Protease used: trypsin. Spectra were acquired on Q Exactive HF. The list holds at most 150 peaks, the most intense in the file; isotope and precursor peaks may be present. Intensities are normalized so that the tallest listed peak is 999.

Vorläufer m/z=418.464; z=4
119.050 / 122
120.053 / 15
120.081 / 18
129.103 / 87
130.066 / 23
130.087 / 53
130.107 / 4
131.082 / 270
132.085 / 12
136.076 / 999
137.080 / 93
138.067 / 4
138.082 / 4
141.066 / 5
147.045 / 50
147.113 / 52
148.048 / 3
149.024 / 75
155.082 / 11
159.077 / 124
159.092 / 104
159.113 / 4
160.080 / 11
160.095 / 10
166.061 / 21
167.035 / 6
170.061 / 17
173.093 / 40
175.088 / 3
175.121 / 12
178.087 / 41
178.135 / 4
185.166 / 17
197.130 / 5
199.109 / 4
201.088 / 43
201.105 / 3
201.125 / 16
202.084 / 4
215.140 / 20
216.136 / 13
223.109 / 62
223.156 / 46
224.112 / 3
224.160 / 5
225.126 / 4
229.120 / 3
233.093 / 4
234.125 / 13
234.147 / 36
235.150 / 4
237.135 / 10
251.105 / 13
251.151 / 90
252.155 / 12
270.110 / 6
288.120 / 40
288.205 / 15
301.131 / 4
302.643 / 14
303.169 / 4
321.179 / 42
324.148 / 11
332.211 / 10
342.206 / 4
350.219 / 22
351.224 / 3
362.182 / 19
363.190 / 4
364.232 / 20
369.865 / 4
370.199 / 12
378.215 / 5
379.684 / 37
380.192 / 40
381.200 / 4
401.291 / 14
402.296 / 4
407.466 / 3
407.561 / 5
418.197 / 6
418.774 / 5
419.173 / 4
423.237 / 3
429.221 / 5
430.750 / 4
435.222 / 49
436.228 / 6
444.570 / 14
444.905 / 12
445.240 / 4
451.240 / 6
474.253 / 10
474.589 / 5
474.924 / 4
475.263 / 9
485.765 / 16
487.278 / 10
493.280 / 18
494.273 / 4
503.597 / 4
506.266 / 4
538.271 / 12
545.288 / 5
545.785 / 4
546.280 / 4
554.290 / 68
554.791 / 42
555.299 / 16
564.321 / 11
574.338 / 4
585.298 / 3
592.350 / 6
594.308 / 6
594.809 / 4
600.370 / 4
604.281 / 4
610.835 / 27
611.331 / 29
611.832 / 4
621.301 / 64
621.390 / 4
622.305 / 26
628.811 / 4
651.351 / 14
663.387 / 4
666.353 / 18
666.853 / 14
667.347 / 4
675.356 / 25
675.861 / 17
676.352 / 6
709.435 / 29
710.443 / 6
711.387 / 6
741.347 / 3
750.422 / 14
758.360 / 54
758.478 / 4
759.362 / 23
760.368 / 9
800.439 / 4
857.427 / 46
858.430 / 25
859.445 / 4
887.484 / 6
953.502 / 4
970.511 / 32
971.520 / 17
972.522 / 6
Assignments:
* 129.103 = y1-H2O
* 130.087 = y1-NH3
* 130.107 = y1-H2O iso1
* 131.082 = int. SA-CO
* 132.085 = int. SA-CO iso1
* 136.076 = Imm-Y
* 137.080 = Imm-Y iso1
* 138.082 = Imm-Y iso2
* 141.066 = int. SA-H2O
* 147.113 = y1
* 159.077 = int. SA
* 159.092 = Imm-W
* 160.080 = int. SA iso1
* 160.095 = Imm-W iso1
* 173.093 = int. AE-CO
* 201.088 = int. AE
* 202.084 = int. NS
* 216.136 = y2-H2O
* 223.109 = a2
* 223.156 = int. LH-CO
* 224.112 = a2 iso1
* 224.160 = int. LH-CO iso1
* 233.093 = b2-H2O
* 234.147 = y2
* 235.150 = y2 iso1
* 237.135 = int. VH
* 251.105 = b2
* 251.151 = int. LH
* 252.155 = int. LH iso1
* 270.110 = int. SAE-H2O
* 288.120 = int. SAE
* 301.131 = int. WN
* 302.643 = y5-NH3++
* 303.169 = y3-H2O
* 321.179 = y3
* 324.148 = int. HW
* 350.219 = int. HLV
* 351.224 = int. HLV iso1
* 362.182 = int. ELH-H2O
* 369.865 = y9+++
* 379.684 = y6++
* 380.192 = int. ELH
* 407.561 = y10+++
* 429.221 = y7++
* 435.222 = y4
* 436.228 = y4 iso1
* 474.253 = y12+++
* 474.589 = y12+++ iso1
* 474.924 = y12+++ iso2
* 485.765 = y8++
* 487.278 = int. HLVH
* 493.280 = int. ELHL
* 545.288 = y9-H2O++
* 545.785 = y9-H2O++ iso1
* 554.290 = y9++
* 554.791 = y9++ iso1
* 604.281 = y5-NH3
* 610.835 = y10++
* 621.301 = y5
* 622.305 = y5 iso1
* 666.353 = y11-H2O++
* 666.853 = y11-H2O++ iso1
* 675.356 = y11++
* 675.861 = y11++ iso1
* 758.360 = y6
* 759.362 = y6 iso1
* 760.368 = y6 iso2
* 857.427 = y7
* 858.430 = y7 iso1
* 953.502 = y8-NH3
* 970.511 = y8
* 971.520 = y8 iso1
* 972.522 = y8 iso2
Best match: YSAELHLVHWNSSK
Est. probability: 99%
Calculated mass: 1669.8213 Da; Matched intensity: 77%; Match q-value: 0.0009; Measured neutral mass: 1669.827 Da